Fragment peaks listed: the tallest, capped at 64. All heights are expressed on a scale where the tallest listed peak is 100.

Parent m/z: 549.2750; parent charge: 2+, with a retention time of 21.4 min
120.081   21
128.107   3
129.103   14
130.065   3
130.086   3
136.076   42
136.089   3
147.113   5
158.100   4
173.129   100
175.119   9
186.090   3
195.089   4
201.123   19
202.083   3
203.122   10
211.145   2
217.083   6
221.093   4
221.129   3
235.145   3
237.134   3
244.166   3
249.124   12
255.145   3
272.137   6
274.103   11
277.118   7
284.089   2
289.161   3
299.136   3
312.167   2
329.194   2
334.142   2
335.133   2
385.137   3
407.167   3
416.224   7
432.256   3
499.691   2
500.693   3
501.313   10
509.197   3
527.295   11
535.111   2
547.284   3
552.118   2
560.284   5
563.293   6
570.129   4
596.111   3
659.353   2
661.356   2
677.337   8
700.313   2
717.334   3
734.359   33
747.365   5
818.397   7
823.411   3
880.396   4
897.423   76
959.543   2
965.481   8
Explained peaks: a2 = 173.129; y8 = 897.423; Imm-Y = 136.076; y7 = 734.359; Imm-F = 120.081; b2 = 201.123; y1 = 175.119; y6 = 677.337; y4 = 416.224; y5 = 563.293; int YG = 221.093; y8-NH3 = 880.396; y7-NH3 = 717.334; y2-NH3 = 255.145; y3 = 329.194; y3-NH3 = 312.167; int YGN = 335.133
Rank 1: TVYGNFSGPR
P(correct): 99%
Modified residues: none
Chemical formula: C49H72N14O15
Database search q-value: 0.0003
Observed mass: 1096.535 Da
Stretches of unproven order: T1-V2, G8-P9
Probable second peptide in the scan: MVEEGHFAAEDVASR [z=3] - y4 = 432.256; y5 = 547.284; y7 = 747.365; y8 = 818.397

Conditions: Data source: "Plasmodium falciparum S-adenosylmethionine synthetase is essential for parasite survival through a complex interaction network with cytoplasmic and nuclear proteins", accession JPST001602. Experimental condition: organism: Plasmodium falciparum; strain: NF54; extract: streptavidin pull-down of biotinylated proteins; method: nanoLC-MS/MS Orbitrap Exploris 480 DDA positive mode. Proteins were proteolysed with trypsin. Ion dissociation was performed by HCD.